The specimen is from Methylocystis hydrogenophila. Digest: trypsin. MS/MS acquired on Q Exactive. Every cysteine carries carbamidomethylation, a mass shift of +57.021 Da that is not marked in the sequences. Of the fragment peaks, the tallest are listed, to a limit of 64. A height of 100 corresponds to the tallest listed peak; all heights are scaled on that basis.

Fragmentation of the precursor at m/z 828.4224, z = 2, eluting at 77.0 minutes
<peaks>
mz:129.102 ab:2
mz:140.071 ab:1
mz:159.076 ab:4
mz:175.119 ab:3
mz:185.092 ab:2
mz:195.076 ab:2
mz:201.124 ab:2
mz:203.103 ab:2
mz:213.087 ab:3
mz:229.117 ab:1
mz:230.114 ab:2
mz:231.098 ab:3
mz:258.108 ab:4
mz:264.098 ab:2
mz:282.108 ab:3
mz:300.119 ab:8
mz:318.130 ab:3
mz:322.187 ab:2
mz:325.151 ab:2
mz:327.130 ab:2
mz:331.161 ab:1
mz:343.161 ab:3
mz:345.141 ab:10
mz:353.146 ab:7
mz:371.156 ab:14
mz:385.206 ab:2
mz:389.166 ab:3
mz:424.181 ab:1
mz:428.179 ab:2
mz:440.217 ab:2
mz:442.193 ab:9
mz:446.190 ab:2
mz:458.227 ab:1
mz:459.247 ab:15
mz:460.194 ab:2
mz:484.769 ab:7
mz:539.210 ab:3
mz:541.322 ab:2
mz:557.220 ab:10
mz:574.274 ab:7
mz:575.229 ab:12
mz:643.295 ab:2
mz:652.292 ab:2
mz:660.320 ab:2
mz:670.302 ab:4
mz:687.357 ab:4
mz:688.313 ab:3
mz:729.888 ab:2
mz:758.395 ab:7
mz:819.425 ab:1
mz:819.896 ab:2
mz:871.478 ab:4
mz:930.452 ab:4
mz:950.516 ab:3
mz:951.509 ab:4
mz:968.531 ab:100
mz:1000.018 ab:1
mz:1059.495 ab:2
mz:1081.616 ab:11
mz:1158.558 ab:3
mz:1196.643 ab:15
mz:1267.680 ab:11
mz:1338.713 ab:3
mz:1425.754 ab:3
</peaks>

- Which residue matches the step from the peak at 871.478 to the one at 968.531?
  For a gap of 97.053, the match is proline (P), with residue mass 97.053.

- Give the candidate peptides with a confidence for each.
  ETSAADIPLAIDHFR
Probability correct: 0.99

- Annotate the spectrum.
  175.119 → y(1)
322.187 → y(2)
459.247 → y(3)
574.274 → y(4)
687.357 → y(5)
758.395 → y(6)
871.478 → y(7)
968.531 → y(8)
484.769 → y(8) 2+
1081.616 → y(9)
1196.643 → y(10)
1267.680 → y(11)
1338.713 → y(12)
1425.754 → y(13)
231.098 → b(2)
318.130 → b(3)
389.166 → b(4)
575.229 → b(6)
688.313 → b(7)
950.516 → y(8)-H2O
951.509 → y(8)-NH3
213.087 → b(2)-H2O
300.119 → b(3)-H2O
371.156 → b(4)-H2O
442.193 → b(5)-H2O
557.220 → b(6)-H2O
670.302 → b(7)-H2O
203.103 → a(2)
660.320 → a(7)
819.425 → precursor-H2O 2+
159.076 → internal SA
201.124 → internal DI-CO
229.117 → internal DI
230.114 → internal SAA
258.108 → internal AAD
331.161 → internal TSAA
345.141 → internal SAAD
Likely also present: GVVEIVEPELSEAER/2 at m/z 828.43, with b(4) 385.206, y(8) 930.452, y(9) 1059.495, y(10) 1158.558